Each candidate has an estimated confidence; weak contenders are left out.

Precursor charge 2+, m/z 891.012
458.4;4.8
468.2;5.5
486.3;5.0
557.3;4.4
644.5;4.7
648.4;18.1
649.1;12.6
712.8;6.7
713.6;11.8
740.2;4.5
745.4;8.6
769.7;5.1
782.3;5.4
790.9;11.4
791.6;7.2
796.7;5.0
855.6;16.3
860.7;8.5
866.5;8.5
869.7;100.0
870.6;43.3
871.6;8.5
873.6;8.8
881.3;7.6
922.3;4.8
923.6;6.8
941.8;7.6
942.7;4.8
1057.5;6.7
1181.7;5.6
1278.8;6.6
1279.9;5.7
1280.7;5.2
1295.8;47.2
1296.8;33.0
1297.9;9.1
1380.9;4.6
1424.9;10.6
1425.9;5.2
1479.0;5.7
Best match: TVGVEPAADGK[Carbamyl]GVVVVIK - 0.25
Ions assigned:
458.4;4.8 <?>
468.2;5.5 <b5-H2O+>
486.3;5.0 <b5+>
557.3;4.4 <y5+>
644.5;4.7 <?>
648.4;18.1 <y13++>
649.1;12.6 <?>
712.8;6.7 <?>
713.6;11.8 <y7+>
740.2;4.5 <?>
745.4;8.6 <?>
769.7;5.1 <?>
782.3;5.4 <?>
790.9;11.4 <y16++>
791.6;7.2 <?>
796.7;5.0 <?>
855.6;16.3 <?>
860.7;8.5 <?>
866.5;8.5 <y8-H2O+>
869.7;100.0 <?>
870.6;43.3 <?>
871.6;8.5 <?>
873.6;8.8 <?>
881.3;7.6 <?>
922.3;4.8 <?>
923.6;6.8 <y9-H2O+>
941.8;7.6 <y9+>
942.7;4.8 <y9+ iso1>
1057.5;6.7 <?>
1181.7;5.6 <y12-NH3+>
1278.8;6.6 <y13-NH3+>
1279.9;5.7 <y13-NH3+ iso1>
1280.7;5.2 <?>
1295.8;47.2 <y13+>
1296.8;33.0 <y13+ iso1>
1297.9;9.1 <?>
1380.9;4.6 <?>
1424.9;10.6 <y14+>
1425.9;5.2 <y14+ iso1>
1479.0;5.7 <?>

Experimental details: Species in the dataset: Homo sapiens and Mus musculus. Experimental condition: method: CID, ion trap MS/MS peak list (MaxQuant). Proteolysis: trypsin. Fragment masses are of low resolution, good to about 0.5 m/z.